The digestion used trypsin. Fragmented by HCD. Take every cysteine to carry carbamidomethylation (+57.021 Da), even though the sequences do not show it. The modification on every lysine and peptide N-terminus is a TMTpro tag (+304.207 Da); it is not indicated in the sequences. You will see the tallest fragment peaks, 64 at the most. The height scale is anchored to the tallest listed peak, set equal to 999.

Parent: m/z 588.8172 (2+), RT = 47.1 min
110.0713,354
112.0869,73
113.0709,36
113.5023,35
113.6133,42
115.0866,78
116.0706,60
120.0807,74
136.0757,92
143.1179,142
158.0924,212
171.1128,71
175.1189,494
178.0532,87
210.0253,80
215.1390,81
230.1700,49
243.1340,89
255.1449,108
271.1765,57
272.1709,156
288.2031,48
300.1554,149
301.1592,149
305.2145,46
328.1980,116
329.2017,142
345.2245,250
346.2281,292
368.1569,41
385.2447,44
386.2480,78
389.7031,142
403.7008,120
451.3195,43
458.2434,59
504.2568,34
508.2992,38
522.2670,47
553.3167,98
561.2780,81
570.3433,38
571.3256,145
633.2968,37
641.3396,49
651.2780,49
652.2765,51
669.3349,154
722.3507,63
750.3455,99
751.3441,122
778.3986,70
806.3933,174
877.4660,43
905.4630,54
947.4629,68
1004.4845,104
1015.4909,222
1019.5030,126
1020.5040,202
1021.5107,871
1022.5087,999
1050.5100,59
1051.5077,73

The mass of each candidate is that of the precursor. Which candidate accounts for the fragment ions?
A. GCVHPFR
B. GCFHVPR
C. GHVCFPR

Candidate B, GCFHVPR.

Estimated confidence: very high
Explained peaks:
  175.1189 y1
  272.1709 y2
  508.2992 y4
  522.2670 b2
  669.3349 b3
  806.3933 b4
  403.7008 b4 2+
  905.4630 b5
  158.0924 y1-NH3
  255.1449 y2-NH3
  504.2568 b2-H2O
  641.3396 a3
  778.3986 a4
  877.4660 a5
  110.0713 immonium H
  112.0869 immonium R-NH3
  120.0807 immonium F
  305.2145 intact tag